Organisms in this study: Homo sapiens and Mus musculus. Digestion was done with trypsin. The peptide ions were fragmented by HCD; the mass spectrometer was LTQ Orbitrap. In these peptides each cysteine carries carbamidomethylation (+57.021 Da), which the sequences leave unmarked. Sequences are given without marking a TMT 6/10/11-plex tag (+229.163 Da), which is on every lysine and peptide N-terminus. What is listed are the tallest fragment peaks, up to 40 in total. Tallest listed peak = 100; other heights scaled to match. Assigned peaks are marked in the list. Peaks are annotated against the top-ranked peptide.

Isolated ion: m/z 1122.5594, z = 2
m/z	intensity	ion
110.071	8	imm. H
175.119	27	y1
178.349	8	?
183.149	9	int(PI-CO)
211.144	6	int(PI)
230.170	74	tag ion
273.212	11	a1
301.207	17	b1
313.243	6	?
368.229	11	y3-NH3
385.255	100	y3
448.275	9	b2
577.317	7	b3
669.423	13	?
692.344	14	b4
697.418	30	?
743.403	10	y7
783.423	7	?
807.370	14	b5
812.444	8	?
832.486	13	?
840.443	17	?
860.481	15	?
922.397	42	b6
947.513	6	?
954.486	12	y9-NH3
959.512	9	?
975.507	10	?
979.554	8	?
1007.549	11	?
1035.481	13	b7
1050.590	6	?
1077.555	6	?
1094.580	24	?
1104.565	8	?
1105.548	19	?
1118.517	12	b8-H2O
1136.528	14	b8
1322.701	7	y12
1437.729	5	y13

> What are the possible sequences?
AFEDDDITHVEGSVDPIR (confidence 90%)

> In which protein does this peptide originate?
Obg-like ATPase 1 (OLA1, Q9NTK5, Homo sapiens), residues 126 to 143; it is shared, with other genes numbering 1.

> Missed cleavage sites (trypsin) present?
None present.

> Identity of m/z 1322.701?
At m/z 1322.701: y12, corresponding to the last 12 residues (ITHVEGSVDPIR), charge 1+.